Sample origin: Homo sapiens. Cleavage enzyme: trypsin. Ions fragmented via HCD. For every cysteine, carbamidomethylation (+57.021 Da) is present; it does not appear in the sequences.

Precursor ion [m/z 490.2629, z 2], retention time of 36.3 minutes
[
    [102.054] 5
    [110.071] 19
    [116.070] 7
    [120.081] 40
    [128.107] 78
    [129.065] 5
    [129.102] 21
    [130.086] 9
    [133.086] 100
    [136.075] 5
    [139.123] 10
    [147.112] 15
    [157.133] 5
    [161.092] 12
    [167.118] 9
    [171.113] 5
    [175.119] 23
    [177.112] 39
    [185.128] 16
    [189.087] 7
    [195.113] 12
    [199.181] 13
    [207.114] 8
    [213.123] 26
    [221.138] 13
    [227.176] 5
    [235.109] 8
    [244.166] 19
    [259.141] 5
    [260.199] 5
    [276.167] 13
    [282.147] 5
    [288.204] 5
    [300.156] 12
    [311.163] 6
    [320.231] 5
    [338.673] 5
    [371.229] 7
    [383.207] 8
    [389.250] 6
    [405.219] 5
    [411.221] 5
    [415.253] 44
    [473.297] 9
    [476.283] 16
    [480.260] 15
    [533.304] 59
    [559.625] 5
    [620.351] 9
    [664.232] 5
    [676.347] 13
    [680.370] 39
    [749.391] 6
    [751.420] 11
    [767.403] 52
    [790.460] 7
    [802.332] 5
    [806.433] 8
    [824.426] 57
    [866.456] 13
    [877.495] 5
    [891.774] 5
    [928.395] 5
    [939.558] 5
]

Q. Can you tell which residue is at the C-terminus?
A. R, arginine.

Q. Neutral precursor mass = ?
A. Using (m/z − 1.00728) × 2, the mass is 978.511 Da.

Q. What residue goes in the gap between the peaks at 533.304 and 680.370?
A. The gap is 147.066, which matches phenylalanine (F), residue mass 147.068.

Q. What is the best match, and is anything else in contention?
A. [Acetyl]-LGSFGSITR, probability 99%

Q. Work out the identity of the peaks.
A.
m/z 120.081: F immonium
m/z 128.107: a1
m/z 175.119: y1
m/z 185.128: a2
m/z 195.113: b2-H2O
m/z 207.114: internal SF-CO
m/z 213.123: b2
m/z 235.109: internal SF
m/z 259.141: y2-NH3
m/z 276.167: y2
m/z 282.147: b3-H2O
m/z 300.156: b3
m/z 389.250: y3
m/z 476.283: y4
m/z 533.304: y5
m/z 680.370: y6
m/z 749.391: y7-H2O
m/z 767.403: y7
m/z 824.426: y8